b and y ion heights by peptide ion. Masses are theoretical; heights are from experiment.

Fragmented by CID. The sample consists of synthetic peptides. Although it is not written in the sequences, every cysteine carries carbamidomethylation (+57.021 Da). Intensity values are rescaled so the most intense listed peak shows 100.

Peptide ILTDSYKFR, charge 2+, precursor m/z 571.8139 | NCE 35
175.119 2 y1+
227.175 15 b2+
307.176 1 y4++
322.187 9 y2+
328.223 4 b3+
350.692 7 y5++
408.206 4 y6++
411.224 1 b7++
443.250 5 b4+
450.282 26 y3+
458.730 100 y7++
484.758 1 b8++
515.272 51 y8++
530.282 2 b5+
613.346 10 y4+
693.345 2 b6+
700.378 24 y5+
815.405 22 y6+
821.440 2 b7+
916.452 99 y7+
968.509 4 b8+
1029.536 5 y8+

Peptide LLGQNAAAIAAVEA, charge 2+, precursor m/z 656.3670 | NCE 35
219.098 9 y2+
227.175 3 b2+
284.197 1 b3+
318.166 5 y3+
389.203 8 y4+
412.255 4 b4+
460.240 55 y5+
526.298 11 b5+
573.324 17 y6+
597.336 50 b6+
644.361 13 y7+
668.373 5 b7+
715.398 6 y8+
739.410 18 b8+
786.436 1 y9+
852.494 100 b9+
900.479 3 y10+
923.531 27 b10+
994.568 18 b11+
1028.537 1 y11+
1085.559 1 y12+
1093.636 47 b12+
1198.643 1 y13+

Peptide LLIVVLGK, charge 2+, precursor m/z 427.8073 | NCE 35
147.113 1 y1+
204.134 2 y2+
208.647 1 y4++
227.175 38 b2+
314.723 3 y6++
317.218 2 y3+
340.259 7 b3+
371.265 1 y7++
416.287 5 y4+
439.328 2 b4+
515.355 19 y5+
538.396 2 b5+
628.439 100 y6+
651.480 2 b6+
708.502 1 b7+
741.523 3 y7+

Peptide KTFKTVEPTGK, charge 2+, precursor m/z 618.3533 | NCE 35
204.134 8 y2+
230.150 7 b2+
266.142 1 y5++
303.684 1 b5++
305.182 4 y3+
366.200 3 y7++
377.218 9 b3+
402.235 92 y4+
430.248 13 y8++
466.266 1 b8++
503.782 11 y9++
505.313 38 b4+
516.790 3 b9++
531.277 15 y5+
545.301 40 b10++
554.306 100 y10++
606.361 12 b5+
630.346 17 y6+
705.429 14 b6+
731.393 67 y7+
834.472 67 b7+
859.488 27 y8+
931.525 1 b8+
1006.557 40 y9+
1032.572 7 b9+
1089.594 17 b10+
1107.604 41 y10+

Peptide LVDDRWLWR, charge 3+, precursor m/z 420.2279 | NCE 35
175.119 1 y1+
181.103 1 y2++
213.160 7 b2+
237.645 1 y3++
300.161 1 b5++
328.187 1 b3+
330.684 1 y4++
361.198 1 y2+
393.201 1 b6++
408.735 1 y5++
443.214 1 b4+
449.743 1 b7++
466.248 5 y6++
474.282 1 y3+
523.762 100 y7++
542.782 1 b8++
573.296 17 y8++
599.315 1 b5+
660.362 1 y4+
785.394 1 b6+
898.478 1 b7+

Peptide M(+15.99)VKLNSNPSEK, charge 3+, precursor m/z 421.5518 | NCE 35
147.113 2 y1+
188.107 1 b3++
230.624 18 y4++
247.111 5 b2+
276.155 3 y2+
287.645 3 y5++
301.670 3 b5++
331.161 7 y6++
345.186 6 b6++
363.187 5 y3+
375.206 4 b3+
388.183 20 y7++
402.208 45 b7++
444.725 3 y8++
450.734 1 b8++
460.240 100 y4+
488.290 2 b4+
494.250 3 b9++
508.772 20 y9++
558.306 11 y10++
574.283 10 y5+
602.333 7 b5+
661.315 5 y6+
689.365 6 b6+
775.358 1 y7+
803.408 4 b7+
888.442 1 y8+

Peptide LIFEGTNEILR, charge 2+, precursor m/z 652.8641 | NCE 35
227.175 11 b2+
288.203 8 y2+
373.214 1 y6++
374.244 7 b3+
401.287 6 y3+
466.246 3 y8++
503.286 12 b4+
530.330 12 y4+
539.780 75 y9++
560.308 4 b5+
596.322 8 y10++
644.373 100 y5+
661.356 2 b6+
745.420 5 y6+
775.398 3 b7+
802.442 32 y7+
904.441 2 b8+
931.484 15 y8+
1017.525 3 b9+
1078.553 35 y9+
1130.609 4 b10+

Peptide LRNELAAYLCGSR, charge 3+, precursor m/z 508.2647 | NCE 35
160.090 1 y3++
175.119 4 y1+
192.621 1 b3++
240.105 8 y4++
257.143 1 b4++
262.151 7 y2+
270.192 1 b2+
296.647 19 y5++
313.685 3 b5++
319.172 38 y3+
349.203 13 b6++
378.179 38 y6++
384.722 21 b7++
413.697 27 y7++
449.216 7 y8++
466.253 56 b8++
479.203 100 y4+
505.758 1 y9++
513.278 4 b4+
522.795 60 b9++
570.279 1 y10++
592.287 54 y5+
602.811 58 b10++
626.362 7 b5+
627.301 3 y11++
631.322 14 b11++
674.838 14 b12++
697.399 17 b6+
705.351 2 y12++
755.350 28 y6+
768.436 21 b7+
826.388 8 y7+
897.425 3 y8+
931.500 19 b8+
1010.509 1 y9+
1044.584 4 b9+

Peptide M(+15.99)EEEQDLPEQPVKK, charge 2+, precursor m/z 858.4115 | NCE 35
275.208 2 y2+
277.085 3 b2+
374.276 1 y3+
406.128 8 b3+
413.245 1 y7++
471.329 25 y4+
527.301 1 y9++
535.170 8 b4+
591.330 2 y10++
599.388 8 y5+
655.851 2 y11++
663.229 5 b5+
720.372 13 y12++
728.430 2 y6+
778.256 29 b6+
784.894 2 y13++
785.359 2 b13++
825.483 100 y7+
891.340 18 b7+
938.567 53 y8+
988.393 1 b8+
1053.594 19 y9+
1117.435 4 b9+
1181.652 14 y10+
1245.494 9 b10+
1310.695 9 y11+
1342.547 1 b11+
1439.738 3 y12+
1441.615 3 b12+
1568.780 1 y13+
1569.710 1 b13+

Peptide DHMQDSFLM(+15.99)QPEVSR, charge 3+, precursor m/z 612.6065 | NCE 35
175.119 1 y1+
181.113 1 y3++
253.093 1 b2+
262.151 11 y2+
294.161 20 y5++
314.113 1 b5++
358.190 5 y6++
361.219 5 y3+
384.134 1 b3+
431.163 5 b7++
431.708 30 y7++
487.705 19 b8++
488.250 30 y8++
490.262 7 y4+
512.192 3 b4+
561.223 77 b9++
561.784 77 y9++
587.315 100 y5+
605.300 1 y10++
625.252 26 b10++
627.219 4 b5+
673.779 2 b11++
714.251 8 b6+
715.373 46 y6+
738.300 8 b12++
787.834 21 b13++
792.363 2 y13++
831.350 6 b14++
861.320 31 b7+
862.409 38 y7+
974.404 34 b8+
975.493 19 y8+
1121.439 8 b9+
1122.561 5 y9+
1249.498 8 b10+